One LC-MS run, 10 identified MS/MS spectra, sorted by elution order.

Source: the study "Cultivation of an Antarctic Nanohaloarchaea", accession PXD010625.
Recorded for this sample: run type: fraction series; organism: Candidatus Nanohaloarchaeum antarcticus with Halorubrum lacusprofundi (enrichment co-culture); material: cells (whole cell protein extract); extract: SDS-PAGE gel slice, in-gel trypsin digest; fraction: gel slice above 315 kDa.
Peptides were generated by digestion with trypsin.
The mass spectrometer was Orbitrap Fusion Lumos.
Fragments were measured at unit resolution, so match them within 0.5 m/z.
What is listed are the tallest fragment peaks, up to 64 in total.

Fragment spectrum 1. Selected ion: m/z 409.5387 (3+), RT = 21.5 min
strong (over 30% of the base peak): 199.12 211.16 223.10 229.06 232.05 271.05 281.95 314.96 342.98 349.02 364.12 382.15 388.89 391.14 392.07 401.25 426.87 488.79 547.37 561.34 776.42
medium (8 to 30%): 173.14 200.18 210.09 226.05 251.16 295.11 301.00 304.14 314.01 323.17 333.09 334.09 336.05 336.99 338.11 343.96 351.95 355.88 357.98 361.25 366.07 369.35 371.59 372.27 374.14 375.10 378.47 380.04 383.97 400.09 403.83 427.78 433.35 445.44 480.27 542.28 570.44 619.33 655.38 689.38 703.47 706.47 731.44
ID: SYSISQKEER - 0.99
Explained peaks:
y6+	776.42
a2+	223.10
y6++	388.89
y8++	488.79
y4+	561.34
p-H2O+++	403.83
y9++	570.44
y5+	689.38
y3+	433.35
b3+	338.11
y2+	304.14
b2+	251.16
y7++	445.44

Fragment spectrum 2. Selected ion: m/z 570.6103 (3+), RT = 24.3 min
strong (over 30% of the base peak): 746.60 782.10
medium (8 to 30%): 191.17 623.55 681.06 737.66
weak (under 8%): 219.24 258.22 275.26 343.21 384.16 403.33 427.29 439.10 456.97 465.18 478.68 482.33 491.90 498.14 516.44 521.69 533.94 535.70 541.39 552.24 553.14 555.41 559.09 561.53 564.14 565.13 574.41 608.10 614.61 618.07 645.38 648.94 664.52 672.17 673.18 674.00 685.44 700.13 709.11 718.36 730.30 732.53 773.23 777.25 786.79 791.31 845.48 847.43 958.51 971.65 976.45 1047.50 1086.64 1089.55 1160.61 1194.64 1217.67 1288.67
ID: FAMDEREGEEIKQK - 0.99
Explained peaks:
y12++	746.60
y13++	782.10
y11++	681.06
y10++	623.55
a2+	191.17
y12-H2O++	737.66
b2+	219.24
y4+	516.44
y9++	559.09
y13+++	521.69
y3+	403.33
y2-NH3+	258.22
y5+	645.38

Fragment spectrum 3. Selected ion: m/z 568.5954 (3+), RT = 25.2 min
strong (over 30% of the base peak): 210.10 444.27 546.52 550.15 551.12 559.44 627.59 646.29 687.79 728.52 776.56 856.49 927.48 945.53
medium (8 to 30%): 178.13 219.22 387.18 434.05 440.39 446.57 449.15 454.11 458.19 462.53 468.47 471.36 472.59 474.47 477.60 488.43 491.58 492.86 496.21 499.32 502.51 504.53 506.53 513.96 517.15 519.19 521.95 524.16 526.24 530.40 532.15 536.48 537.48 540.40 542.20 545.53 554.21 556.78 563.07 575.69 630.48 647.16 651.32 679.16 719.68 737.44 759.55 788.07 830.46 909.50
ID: ETVDDAKDAISDGPDR - 0.99
Explained peaks:
y6+	646.29
y5+	559.44
y4+	444.27
y13++	687.79
y9+ or b9+	945.53
b8-H2O+	856.49
y14++	737.44
y15++	788.07
y8+	830.46
y12++	630.48
y3+	387.18
y7+	759.55
y6+ isotope	647.16

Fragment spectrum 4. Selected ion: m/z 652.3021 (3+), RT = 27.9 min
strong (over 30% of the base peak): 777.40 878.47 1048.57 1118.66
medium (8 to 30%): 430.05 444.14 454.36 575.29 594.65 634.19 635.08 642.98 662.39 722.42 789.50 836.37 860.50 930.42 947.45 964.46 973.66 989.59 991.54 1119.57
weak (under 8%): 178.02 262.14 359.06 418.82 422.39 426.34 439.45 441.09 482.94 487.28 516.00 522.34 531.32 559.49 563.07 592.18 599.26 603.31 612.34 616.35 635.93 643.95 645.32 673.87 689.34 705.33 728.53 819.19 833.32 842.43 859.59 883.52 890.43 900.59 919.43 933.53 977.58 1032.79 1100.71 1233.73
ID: M[Oxidation]ANNQFNAGITDNNSLSK - 0.90
Explained peaks:
y8+	878.47
y10+	1048.57
y7+	777.40
b5+	575.29
b9-NH3+	947.45
b9+	964.46
b8++	454.36
y6+	662.39
y9+	991.54
b6+	722.42
b7+	836.37
b9++	482.94
y12+	1233.73
y6-NH3+	645.32
y5-NH3+	531.32
b6-NH3+	705.33
b8-NH3+	890.43

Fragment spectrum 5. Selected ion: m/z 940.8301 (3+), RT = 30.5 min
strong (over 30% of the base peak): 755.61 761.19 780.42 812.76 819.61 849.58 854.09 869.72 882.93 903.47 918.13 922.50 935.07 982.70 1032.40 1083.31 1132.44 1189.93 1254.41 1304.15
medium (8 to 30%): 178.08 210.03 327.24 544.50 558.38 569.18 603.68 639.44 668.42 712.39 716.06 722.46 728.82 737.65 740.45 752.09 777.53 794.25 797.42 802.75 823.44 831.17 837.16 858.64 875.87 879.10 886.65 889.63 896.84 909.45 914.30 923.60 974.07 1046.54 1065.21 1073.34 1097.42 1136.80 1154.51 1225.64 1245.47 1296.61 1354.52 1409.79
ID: ITVEDVTVEKADGEEVPRPIPASNVR - 0.90
Explained peaks:
y18++	982.70
y19++	1032.40
y14++	761.19
b25+++	882.93
y23++	1254.41
y25+++	903.47
y22++	1189.93
y21++	1132.44
y16++	854.09
y24+++	869.72
y17++	918.13
y24++	1304.15
p-H2O+++	935.07
y25++	1354.52
b5+	558.38
b7-H2O+	740.45
y11++	603.68
b6-H2O+	639.44
y14-H2O++	752.09

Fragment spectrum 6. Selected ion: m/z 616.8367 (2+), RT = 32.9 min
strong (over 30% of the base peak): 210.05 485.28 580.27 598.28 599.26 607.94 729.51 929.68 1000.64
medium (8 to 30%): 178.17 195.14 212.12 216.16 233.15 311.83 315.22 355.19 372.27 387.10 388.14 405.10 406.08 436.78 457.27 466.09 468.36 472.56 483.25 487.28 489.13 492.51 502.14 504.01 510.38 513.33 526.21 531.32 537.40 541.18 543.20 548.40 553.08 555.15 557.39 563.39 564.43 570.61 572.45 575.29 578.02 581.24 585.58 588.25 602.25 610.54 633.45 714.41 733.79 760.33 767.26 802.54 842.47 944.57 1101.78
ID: MTASLEIVAAAR - 0.99
Explained peaks:
y10+	1000.64
y7+	729.51
y9+	929.68
p-H2O++	607.94
y5+	487.28
y4+	388.14
y8+	842.47
b2+	233.15
y11+	1101.78
b6+	633.45

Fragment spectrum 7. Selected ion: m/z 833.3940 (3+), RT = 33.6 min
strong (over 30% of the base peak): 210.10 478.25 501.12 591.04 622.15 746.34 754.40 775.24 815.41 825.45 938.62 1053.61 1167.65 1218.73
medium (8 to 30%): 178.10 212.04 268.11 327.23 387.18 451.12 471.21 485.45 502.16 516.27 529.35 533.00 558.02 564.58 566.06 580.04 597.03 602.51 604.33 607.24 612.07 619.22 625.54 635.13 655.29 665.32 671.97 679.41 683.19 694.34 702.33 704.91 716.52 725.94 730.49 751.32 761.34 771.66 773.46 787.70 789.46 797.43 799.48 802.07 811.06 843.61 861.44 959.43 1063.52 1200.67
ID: VSVTGSADGSGQGDINDLAFEPAYK - 0.90
Explained peaks:
y7+	825.45
y4+	478.25
y6+	754.40
y10+	1167.65
b14+	1218.73
y8+	938.62
y9+	1053.61
y5+	607.24
b4+	387.18
b7+	602.51
b10+	861.44

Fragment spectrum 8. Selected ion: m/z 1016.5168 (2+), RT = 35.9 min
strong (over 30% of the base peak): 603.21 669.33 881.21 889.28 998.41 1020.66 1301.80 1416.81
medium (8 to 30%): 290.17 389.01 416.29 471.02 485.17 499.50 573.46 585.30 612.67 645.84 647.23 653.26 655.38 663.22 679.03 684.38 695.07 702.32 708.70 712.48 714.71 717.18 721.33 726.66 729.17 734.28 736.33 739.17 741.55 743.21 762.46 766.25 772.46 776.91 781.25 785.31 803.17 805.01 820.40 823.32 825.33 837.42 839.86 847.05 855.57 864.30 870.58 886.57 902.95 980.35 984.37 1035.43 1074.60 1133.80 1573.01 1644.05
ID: SMAVAGVDPAIMGYGPVPATK - 0.99
Explained peaks:
y13+	1301.80
y12++	603.21
y9+	889.28
y7+	669.33
y14+	1416.81
y10+	1020.66
y4+	416.29
y17+	1644.05
b3+	290.17
y16+	1573.01
y6+	612.67
y11+	1133.80
b6-H2O+	499.50

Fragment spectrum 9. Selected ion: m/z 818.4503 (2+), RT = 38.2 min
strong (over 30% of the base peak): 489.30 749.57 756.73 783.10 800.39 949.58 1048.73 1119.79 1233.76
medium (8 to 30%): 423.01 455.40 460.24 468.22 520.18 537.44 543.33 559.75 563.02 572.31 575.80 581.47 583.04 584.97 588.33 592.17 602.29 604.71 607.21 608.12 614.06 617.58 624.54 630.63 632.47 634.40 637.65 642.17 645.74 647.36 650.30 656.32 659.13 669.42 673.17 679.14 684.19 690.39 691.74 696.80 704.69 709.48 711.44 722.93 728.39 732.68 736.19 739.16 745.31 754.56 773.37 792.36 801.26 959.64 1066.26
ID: TTSLNAVSLFIPSSAK - 0.90
Explained peaks:
y5+	489.30
y9+	949.58
y12+	1233.76
y7+	749.57
y10+	1048.73
y11+	1119.79
b6+	588.33
y6+	602.29
b7-H2O+	669.42
y12++	617.58

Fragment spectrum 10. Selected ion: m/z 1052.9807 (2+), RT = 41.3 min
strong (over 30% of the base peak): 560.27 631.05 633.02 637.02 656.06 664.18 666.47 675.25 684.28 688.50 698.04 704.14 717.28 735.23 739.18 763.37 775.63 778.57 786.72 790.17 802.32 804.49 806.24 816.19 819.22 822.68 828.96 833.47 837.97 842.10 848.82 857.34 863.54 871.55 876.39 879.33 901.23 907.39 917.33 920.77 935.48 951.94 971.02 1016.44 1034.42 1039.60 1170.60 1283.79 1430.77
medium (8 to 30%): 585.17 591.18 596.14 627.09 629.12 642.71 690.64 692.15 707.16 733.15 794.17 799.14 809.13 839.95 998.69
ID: DAEDMLFLMYTSGTTGQPK - 0.99
Explained peaks:
y11+	1170.60
y12+	1283.79
y10+	1039.60
y9+	876.39
y13+	1430.77
y7+	688.50
y8+	775.63
y15++	837.97
b8+	935.48
b6+	675.25
y13-H2O++	707.16
y12++	642.71